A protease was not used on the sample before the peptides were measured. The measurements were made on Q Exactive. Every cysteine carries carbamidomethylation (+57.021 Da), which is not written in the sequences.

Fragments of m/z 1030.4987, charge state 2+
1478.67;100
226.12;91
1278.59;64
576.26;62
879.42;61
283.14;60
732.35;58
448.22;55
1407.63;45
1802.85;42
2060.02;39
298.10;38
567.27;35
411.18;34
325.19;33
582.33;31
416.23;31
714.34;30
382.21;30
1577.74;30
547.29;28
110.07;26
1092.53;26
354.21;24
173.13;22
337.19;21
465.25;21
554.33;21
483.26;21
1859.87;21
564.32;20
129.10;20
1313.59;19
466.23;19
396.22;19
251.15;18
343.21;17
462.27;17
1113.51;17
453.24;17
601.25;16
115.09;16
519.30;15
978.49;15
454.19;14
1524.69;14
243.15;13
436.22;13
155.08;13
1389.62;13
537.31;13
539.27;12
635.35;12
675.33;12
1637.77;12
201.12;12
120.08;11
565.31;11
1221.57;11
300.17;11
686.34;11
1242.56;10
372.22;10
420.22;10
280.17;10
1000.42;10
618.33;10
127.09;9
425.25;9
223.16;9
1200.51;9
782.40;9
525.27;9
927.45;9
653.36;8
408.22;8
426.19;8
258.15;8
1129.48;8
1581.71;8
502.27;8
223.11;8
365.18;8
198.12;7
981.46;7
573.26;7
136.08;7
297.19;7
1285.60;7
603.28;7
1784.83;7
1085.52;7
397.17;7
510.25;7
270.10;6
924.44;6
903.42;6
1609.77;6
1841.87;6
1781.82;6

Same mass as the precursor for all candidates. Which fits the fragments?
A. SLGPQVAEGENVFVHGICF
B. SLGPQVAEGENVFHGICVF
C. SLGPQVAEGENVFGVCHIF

SLGPQVAEGENVFGVCHIF, labeled C. The counts of b and y ions that match are 17 for A, 17 for B and 21 for C.

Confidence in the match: 0.99
Interpreted peaks: y3 +HIF at 416.23, y4 +C at 576.26, y5 +V at 675.33, y6 +G at 732.35, y7 +F at 879.42, y8 +V at 978.49, y9 +N at 1092.53, y10 +E at 1221.57, y11 +G at 1278.59, y12 +E at 1407.63, y13 +A at 1478.67, y14 +V at 1577.74, y16 +PQ at 1802.85, y17 +G at 1859.87, b2 +SL at 201.12, b3 +G at 258.15, b5 +PQ at 483.26, b6 +V at 582.33, b7 +A at 653.36, b8 +E at 782.40, b17 at 1781.82, y12-H2O at 1389.62, y16-H2O at 1784.83, y17-H2O at 1841.87, b4-H2O at 337.19, b5-H2O at 465.25, b5-NH3 at 466.23, b6-H2O at 564.32, b7-H2O at 635.35, a2 at 173.13, int(GP-CO) at 127.09, int(GP) at 155.08, int(PQ-CO) at 198.12, int(HI-CO) at 223.16, int(PQ) at 226.12, int(HI) at 251.15, int(CH-CO) at 270.10, int(GPQ) at 283.14, int(CH) at 298.10, int(PQV) at 325.19, int(GPQV) at 382.21, int(LGPQ) at 396.22, int(VCH) at 397.17, int(CHI) at 411.18, int(GVCH) at 454.19, int(VCHI) at 510.25, int(PQVAE) at 525.27, immonium H at 110.07, immonium F at 120.08